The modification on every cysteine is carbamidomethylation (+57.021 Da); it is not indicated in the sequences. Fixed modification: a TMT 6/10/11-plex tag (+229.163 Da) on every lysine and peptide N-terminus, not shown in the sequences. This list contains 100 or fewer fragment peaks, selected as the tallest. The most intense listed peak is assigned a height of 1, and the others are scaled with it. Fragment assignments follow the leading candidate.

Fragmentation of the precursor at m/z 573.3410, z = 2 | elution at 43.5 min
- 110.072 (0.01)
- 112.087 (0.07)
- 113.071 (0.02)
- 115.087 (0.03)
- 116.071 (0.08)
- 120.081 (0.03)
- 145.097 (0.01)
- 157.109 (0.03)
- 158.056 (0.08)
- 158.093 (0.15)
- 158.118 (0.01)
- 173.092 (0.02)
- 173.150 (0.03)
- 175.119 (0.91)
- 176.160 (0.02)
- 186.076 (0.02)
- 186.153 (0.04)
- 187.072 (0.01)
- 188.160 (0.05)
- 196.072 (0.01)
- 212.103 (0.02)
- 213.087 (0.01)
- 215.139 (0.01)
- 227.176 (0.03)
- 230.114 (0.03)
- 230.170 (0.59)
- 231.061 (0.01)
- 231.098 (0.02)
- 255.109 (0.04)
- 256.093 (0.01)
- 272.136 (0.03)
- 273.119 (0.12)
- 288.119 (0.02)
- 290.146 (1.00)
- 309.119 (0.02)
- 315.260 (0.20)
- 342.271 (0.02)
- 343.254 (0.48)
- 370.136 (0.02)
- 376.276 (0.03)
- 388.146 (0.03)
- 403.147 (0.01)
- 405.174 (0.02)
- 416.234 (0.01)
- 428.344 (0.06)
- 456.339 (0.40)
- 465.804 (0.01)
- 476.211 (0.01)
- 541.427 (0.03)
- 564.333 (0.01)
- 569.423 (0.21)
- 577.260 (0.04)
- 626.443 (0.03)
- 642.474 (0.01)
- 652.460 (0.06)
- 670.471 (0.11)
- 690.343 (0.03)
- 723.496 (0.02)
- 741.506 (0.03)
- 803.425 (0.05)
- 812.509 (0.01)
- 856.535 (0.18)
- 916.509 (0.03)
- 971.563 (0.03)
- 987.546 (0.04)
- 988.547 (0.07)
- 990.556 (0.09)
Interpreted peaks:
  112.09 R-NH3 immonium
  145.10 TA-CO internal
  157.11 y1-H2O
  158.09 y1-NH3
  173.09 TA internal
  175.12 y1
  187.07 AD internal
  215.14 LT internal
  227.18 LL internal
  230.17 intact tag
  231.06 DD internal
  272.14 y2-H2O
  273.12 y2-NH3
  288.12 TAD internal
  290.15 y2
  315.26 a1
  343.25 b1
  388.15 y3-NH3
  403.15 TADD internal
  405.17 y3
  428.34 a2
  456.34 b2
  476.21 y4
  541.43 a3
  564.33 p-H2O 2+
  569.42 b3
  577.26 y5
  642.47 a4
  652.46 b4-H2O
  670.47 b4
  690.34 y6
  723.50 b5-H2O
  741.51 b5
  803.43 y7
  856.54 b6
  971.56 b7
Proposed peptides: {"LLLTADDR": "very strong, 99%"}
PTMs: only the fixed ones | Chemical formula: C47[13C]4H89N12[15N]O16 | Calculated monoisotopic mass: 1144.6655 Da | Error: +1.7 ppm | Backbone bonds with an ion: 7 of 7 | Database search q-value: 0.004 | Termini: one end was not made by the enzyme | Stretches of unproven order: none

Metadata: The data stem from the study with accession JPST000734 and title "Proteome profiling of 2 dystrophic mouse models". The analysed material came from Mus musculus. Conditions of this sample: strain: C57BL/6 background; material: tibialis anterior muscle; health: mixed: healthy and Duchenne muscular dystrophy models; time: 80 weeks of age; multiplexed genotypes: wild type, mdx, mdx52 (3 mice each); fraction: IEF fraction 29. Proteolytic enzyme: trypsin. Run on Q Exactive, fragmented with HCD.